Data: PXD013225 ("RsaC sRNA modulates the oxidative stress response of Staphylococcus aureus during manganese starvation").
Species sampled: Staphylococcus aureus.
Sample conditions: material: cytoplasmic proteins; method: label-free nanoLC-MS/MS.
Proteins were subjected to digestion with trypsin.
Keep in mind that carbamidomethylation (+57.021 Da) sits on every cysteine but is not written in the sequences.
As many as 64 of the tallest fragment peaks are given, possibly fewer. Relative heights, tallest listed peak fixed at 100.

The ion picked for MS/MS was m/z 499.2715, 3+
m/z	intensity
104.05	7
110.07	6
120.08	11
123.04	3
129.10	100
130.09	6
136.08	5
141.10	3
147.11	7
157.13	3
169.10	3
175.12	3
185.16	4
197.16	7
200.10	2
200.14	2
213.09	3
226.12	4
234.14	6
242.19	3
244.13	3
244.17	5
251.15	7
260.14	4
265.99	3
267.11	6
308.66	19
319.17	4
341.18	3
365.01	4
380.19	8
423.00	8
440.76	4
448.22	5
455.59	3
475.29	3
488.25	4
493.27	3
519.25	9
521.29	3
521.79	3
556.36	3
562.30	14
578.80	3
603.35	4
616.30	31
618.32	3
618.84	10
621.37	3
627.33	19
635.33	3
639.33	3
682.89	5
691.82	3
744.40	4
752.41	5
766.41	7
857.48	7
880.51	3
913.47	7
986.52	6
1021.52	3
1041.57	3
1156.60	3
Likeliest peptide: MKLHELKPAEGSR
Probability correct: 99%
Other possibilities: none
Chemical formula: C64H110N20O19S
Monoisotopic mass: 1494.7977 Da
Precursor mass error: -3.3 ppm
Explained intensity: 34%
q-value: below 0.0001
Organism: Staphylococcus aureus
Precursor neutral mass: 1494.793 Da
Interpreted peaks: [(104.05, "immonium M"), (110.07, "immonium H"), (175.12, "y1+"), (260.14, "b2+"), (308.66, "y6++"), (319.17, "y3+"), (380.19, "internal LHE"), (440.76, "b7++"), (448.22, "y4+"), (455.59, "y12+++"), (493.27, "precursor-H2O+++"), (519.25, "y5+"), (562.30, "y10++"), (616.30, "y6+"), (618.84, "y11++"), (639.33, "b5+"), (682.89, "y12++"), (744.40, "y7+"), (752.41, "b6+"), (857.48, "y8+"), (880.51, "b7+")]